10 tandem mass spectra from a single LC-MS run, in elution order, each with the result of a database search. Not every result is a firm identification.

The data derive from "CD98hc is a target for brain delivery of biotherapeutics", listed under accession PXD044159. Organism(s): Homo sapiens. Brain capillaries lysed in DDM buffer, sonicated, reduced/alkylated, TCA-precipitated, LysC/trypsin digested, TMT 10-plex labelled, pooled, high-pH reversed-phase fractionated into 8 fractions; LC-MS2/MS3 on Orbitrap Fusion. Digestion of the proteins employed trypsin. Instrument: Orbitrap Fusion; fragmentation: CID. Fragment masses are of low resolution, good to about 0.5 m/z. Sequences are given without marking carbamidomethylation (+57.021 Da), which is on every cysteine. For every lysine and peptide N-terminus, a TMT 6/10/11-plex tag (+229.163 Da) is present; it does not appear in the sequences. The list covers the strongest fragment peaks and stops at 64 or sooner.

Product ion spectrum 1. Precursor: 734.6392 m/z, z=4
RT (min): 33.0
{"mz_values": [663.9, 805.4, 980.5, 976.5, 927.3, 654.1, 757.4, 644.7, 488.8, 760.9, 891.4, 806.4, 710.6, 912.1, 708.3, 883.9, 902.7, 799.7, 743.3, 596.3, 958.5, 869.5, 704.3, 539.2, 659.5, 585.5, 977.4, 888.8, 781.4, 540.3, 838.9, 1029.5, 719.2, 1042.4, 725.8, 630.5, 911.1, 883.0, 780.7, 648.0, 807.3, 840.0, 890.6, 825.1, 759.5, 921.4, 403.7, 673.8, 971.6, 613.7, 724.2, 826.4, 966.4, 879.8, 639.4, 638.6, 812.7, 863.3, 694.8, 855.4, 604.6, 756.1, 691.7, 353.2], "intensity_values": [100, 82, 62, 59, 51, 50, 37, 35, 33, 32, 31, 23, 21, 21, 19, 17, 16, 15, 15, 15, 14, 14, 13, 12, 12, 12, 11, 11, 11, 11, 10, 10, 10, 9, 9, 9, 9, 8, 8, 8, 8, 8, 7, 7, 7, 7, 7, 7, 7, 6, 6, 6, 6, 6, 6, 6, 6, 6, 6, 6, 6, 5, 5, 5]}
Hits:
* GPVGPSGPP[Oxidation]GKDGTSGHP[Oxidation]GPIGPP[Oxidation]GPR: 65%
* something else: 35%
Peak labels:
ion	m/z
y5	539.2
y6	596.3
y8 2+	403.7
y9	863.3
y10	976.5
y10 2+	488.8
y15 2+	708.3
y19 2+	1029.5
y20 3+	719.2
b7	781.4
b12 2+	760.9
b16 2+	912.1
b17 2+	980.5
b17 3+	654.1
b20 3+	743.3
y10-H2O	958.5
y23 3+ or b22 3+	799.7
b15 2+ or y26 3+	883.9
y10 13C	977.4

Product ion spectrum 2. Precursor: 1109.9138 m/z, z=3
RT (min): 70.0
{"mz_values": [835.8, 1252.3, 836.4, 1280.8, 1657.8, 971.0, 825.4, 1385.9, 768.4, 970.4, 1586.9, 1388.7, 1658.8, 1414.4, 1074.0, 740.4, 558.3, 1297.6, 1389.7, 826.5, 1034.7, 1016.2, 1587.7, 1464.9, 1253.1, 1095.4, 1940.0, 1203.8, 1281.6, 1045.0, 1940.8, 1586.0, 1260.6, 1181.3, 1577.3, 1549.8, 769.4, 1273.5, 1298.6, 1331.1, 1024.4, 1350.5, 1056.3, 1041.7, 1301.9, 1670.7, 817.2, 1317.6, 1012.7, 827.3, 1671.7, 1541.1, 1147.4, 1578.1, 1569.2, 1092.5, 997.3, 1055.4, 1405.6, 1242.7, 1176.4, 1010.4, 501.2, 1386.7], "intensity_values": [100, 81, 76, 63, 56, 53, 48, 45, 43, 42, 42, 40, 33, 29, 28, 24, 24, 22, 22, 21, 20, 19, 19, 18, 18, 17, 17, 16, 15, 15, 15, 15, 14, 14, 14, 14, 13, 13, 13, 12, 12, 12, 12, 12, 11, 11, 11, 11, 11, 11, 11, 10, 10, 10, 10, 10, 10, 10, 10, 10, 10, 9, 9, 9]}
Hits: unidentified

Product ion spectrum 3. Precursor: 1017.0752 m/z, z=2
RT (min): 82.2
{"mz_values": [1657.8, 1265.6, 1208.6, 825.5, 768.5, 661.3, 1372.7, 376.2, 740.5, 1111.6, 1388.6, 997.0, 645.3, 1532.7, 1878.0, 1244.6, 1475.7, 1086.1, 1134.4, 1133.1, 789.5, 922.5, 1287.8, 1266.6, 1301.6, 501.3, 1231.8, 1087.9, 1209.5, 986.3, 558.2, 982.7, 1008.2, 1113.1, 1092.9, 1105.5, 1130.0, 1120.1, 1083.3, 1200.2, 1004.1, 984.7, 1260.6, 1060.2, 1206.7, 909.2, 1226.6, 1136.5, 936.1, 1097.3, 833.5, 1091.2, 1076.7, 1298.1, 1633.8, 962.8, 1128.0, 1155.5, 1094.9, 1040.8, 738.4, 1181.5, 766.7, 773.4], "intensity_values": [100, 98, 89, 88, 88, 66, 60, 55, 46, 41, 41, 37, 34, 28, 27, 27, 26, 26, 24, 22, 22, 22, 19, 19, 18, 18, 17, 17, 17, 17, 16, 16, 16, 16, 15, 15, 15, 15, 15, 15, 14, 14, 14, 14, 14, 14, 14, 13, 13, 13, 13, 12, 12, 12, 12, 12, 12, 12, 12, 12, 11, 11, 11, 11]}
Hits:
* GLTGPIGPPGPAGAP[Oxidation]GDK: 70%
* something else: 30%
Peak labels:
ion	m/z
y1	376.2
y4	661.3
y6	789.5
y10	1111.6
y11	1208.6
y12	1265.6
y14	1475.7
y14 2+	738.4
y15	1532.7
y16	1633.8
b3	501.3
b4	558.2
b6	768.5
b7	825.5
b8	922.5
b10	1076.7
b12	1244.6
b13	1301.6
b14	1372.7
b17	1657.8
b12-H2O	1226.6
a6	740.5
precursor-H2O 2+	1008.2
y11 13C	1209.5
y12 13C	1266.6

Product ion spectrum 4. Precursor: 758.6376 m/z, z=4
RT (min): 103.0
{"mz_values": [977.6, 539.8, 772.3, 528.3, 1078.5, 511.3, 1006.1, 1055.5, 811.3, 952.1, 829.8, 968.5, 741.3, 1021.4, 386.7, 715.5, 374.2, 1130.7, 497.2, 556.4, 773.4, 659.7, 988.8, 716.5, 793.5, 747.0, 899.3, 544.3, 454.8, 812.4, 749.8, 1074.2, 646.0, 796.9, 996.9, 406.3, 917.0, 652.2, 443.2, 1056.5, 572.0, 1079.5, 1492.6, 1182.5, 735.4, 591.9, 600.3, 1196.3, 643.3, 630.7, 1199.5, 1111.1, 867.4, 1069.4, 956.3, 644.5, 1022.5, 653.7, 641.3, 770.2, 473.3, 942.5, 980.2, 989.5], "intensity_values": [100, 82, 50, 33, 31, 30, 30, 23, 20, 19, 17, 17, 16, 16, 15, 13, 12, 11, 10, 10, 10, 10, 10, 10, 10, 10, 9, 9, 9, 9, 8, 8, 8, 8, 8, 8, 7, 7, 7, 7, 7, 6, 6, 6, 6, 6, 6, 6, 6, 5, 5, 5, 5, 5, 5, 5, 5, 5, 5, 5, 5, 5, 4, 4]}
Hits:
* GSP[Oxidation]GPP[Oxidation]GPIGPP[Oxidation]GFP[Oxidation]GAVGSP[Oxidation]GLP[Oxidation]GLQGER: 35%
* something else: 65%
Peak labels:
ion	m/z
y7	772.3
y7 2+	386.7
y8 2+	443.2
y9	942.5
y10	1055.5
y10 2+	528.3
y11 2+	572.0
y12	1199.5
y12 2+	600.3
y20 2+	977.6
y21 2+	1006.1
y23 2+	1111.1
y25 2+	1196.3
b2	374.2
b4	544.3
b7	811.3
b8 2+	454.8
b9	1021.4
b9 2+	511.3
b10	1078.5
b10 2+	539.8
b14	1492.6
b14 2+	747.0
b18 2+	917.0
b20 2+	988.8
b22 2+	1074.2
y12-NH3	1182.5
y20-H2O 2+	968.5
b7-H2O	793.5
b23 2+ or y24-H2O 2+	1130.7
y7 13C	773.4
b7 13C	812.4
b9 13C	1022.5
y10 13C	1056.5
b10 13C	1079.5

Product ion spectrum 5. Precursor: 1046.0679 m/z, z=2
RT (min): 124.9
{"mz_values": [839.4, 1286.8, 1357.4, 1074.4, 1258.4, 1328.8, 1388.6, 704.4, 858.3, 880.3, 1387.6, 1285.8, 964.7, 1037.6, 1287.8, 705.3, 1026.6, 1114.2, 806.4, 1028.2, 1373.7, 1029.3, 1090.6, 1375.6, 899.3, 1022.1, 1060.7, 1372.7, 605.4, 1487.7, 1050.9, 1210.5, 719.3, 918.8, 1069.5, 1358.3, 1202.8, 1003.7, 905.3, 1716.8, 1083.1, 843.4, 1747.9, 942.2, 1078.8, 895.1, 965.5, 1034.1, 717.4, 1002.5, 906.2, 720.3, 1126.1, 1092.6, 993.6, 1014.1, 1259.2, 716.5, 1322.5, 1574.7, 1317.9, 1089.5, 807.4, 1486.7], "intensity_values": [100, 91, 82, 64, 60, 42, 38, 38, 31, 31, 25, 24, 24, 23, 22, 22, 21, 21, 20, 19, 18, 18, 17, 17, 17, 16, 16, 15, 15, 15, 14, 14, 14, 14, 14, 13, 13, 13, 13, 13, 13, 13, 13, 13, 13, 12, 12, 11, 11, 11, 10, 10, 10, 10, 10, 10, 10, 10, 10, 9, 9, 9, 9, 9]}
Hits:
* NFIN[Deamidated]SPVAQADWAAK: 20%
* N[Deamidated]FINSPVAQADWAAK: 20%
* something else: 60%
The fragments leave the site open.
Peak labels, taking the likeliest candidate:
ion	m/z
y4	704.4
y8	1089.5
y10	1285.8
y11	1372.7
y12	1487.7
y14	1747.9
b4	719.3
b5	806.4
b7	1002.5
b11	1387.6
y4 13C	705.3
b5 13C	807.4

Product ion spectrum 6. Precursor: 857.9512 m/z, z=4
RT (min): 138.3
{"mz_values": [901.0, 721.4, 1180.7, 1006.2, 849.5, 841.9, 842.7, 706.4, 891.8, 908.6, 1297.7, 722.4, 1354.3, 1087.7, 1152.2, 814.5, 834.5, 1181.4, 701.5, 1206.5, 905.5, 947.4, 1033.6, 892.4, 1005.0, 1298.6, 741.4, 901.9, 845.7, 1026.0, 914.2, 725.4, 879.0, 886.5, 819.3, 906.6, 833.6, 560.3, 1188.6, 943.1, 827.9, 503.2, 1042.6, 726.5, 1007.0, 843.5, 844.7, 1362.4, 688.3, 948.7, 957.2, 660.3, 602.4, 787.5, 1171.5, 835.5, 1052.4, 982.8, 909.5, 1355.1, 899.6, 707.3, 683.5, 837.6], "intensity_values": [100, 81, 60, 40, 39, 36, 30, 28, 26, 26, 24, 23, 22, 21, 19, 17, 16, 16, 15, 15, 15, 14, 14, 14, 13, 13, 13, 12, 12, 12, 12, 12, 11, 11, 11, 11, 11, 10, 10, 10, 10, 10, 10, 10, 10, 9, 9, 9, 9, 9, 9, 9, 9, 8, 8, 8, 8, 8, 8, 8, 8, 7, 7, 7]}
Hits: unknown

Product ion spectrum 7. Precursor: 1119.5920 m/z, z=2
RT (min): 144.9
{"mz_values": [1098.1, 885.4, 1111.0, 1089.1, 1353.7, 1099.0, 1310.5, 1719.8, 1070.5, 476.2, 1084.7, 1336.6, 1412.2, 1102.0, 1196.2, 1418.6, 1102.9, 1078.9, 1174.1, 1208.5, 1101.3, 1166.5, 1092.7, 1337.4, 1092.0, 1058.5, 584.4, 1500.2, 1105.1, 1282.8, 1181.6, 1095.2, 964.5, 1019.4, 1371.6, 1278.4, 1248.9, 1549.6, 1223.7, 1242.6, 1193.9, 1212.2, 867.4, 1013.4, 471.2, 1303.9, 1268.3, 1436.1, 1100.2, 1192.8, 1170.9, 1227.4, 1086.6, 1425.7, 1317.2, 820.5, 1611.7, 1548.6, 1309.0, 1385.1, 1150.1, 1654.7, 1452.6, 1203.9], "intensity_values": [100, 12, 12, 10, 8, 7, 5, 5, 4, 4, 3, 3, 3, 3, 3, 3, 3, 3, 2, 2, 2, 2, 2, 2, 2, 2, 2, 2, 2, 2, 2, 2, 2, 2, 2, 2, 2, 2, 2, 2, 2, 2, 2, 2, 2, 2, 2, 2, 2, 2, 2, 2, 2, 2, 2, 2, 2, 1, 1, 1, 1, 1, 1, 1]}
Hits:
* LQIWDTAGQESFR[Deamidated]SITR: 15%
* LQIWDTAGQ[Deamidated]ESFRSITR: 10%
* something else: 75%
The fragments leave the site open.
Peak labels, taking the likeliest candidate:
ion	m/z
y4	476.2
b3	584.4
b5	885.4
y12-NH3	1336.6
y12 or b10-H2O	1353.7

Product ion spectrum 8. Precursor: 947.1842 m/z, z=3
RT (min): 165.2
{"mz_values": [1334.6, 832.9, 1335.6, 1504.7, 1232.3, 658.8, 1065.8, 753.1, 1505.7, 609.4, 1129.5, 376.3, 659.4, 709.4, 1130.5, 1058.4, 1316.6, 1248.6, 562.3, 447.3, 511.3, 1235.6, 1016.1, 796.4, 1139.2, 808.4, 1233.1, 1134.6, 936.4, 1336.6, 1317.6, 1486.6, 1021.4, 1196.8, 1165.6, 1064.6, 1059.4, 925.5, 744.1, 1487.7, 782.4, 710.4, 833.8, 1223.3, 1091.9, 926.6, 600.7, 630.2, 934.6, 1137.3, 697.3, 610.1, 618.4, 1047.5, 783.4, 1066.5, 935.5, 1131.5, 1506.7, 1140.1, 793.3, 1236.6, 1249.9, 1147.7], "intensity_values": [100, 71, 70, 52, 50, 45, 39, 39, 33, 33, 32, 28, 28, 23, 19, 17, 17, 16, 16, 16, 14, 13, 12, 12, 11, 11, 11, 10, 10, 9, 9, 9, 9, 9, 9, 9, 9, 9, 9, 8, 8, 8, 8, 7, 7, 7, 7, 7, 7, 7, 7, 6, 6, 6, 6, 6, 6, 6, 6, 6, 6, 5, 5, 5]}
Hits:
* GSQ[Deamidated]QYRALTVPELTQQVFDAK as its M+1 isotope: 45%
* GSQQ[Deamidated]YRALTVPELTQQVFDAK as its M+1 isotope: 45%
Peak labels, taking the likeliest candidate:
ion	m/z
y1	376.3
y2	447.3
y3	562.3
y4	709.4
y5	808.4
y6	936.4
y7	1064.6
y8	1165.6
y11	1504.7
y11 2+	753.1
b7	1021.4
b7 2+	511.3
b8	1134.6
b9	1235.6
b9 2+	618.4
b10	1334.6
b16 2+	1016.1
b17 2+	1065.8
b18 2+	1139.2
b19 2+	1196.8
b20 2+	1232.3
y7-NH3	1047.5
y8-H2O	1147.7
b10-H2O	1316.6
b10-H2O 2+	658.8
b20-H2O 2+	1223.3
y4 13C	710.4
b9 13C	1236.6
b10-H2O 13C	1317.6
b10 13C	1335.6
y11 13C	1505.7

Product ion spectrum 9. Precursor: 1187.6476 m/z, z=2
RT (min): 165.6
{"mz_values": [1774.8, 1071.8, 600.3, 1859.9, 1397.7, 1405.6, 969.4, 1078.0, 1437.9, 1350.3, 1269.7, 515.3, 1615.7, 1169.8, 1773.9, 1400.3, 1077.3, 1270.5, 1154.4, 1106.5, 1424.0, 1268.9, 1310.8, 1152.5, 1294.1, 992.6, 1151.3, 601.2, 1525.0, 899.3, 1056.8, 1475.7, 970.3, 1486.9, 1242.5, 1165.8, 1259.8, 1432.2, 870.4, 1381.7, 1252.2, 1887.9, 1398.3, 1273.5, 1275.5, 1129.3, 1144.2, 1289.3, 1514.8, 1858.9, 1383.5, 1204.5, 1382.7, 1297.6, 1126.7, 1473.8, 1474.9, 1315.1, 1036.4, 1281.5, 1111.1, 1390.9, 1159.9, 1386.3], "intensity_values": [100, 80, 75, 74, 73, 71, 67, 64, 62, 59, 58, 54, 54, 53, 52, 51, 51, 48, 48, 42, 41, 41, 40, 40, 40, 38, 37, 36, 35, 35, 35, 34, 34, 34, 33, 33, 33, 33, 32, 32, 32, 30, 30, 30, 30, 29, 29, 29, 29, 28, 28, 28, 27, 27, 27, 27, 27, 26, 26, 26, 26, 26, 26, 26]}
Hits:
* GIDVQQVSLVIN[Deamidated]YDLPTNR: 45%
* GIDVQQVSLVINYDLPTN[Deamidated]R: 10%
* something else: 45%
The fragments leave the site open.
Peak labels, taking the likeliest candidate:
ion	m/z
y5	600.3
y9	1106.5
y12	1405.6
y16	1859.9
b3	515.3
b6	870.4
b7	969.4
b11	1381.7
b14	1774.8
b15	1887.9
y5 13C	601.2
b7 13C	970.3
b11 13C	1382.7

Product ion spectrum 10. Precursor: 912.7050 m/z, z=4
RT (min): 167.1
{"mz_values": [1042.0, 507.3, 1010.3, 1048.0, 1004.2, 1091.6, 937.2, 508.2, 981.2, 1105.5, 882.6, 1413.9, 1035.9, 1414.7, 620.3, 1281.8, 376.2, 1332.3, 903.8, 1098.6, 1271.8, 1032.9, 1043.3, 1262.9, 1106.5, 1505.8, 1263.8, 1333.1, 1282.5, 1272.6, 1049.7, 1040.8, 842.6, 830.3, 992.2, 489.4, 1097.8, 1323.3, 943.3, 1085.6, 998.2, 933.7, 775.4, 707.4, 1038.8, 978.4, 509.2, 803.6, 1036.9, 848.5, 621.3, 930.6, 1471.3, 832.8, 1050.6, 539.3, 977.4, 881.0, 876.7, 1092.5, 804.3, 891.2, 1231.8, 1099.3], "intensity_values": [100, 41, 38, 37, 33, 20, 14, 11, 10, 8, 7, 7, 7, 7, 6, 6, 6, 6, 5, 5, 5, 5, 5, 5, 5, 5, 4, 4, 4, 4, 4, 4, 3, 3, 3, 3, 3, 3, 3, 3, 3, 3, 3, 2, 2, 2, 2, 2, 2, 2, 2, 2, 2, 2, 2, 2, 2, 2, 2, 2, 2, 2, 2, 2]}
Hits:
* CPETLFQPSFIGMESAGIHETTYNSIMK as its M+1 isotope: 75%
* CPETLFQ[Deamidated]PSFIGMESAGIHETTYNSIMK: 5%
* something else: 20%
The 1 Da shift has two readings: isotope or deamidation.
Peak labels, taking the likeliest candidate:
ion	m/z
y1	376.2
y2	507.3
y3	620.3
y4	707.4
y7	1085.6
y17 2+	1049.7
b5	830.3
b7	1105.5
b17 2+	1042.0
b21 2+	1281.8
b22 2+	1332.3
b23 2+	1413.9
b16-H2O 2+	1004.2
y2 13C	508.2
y3 13C	621.3
b7 13C	1106.5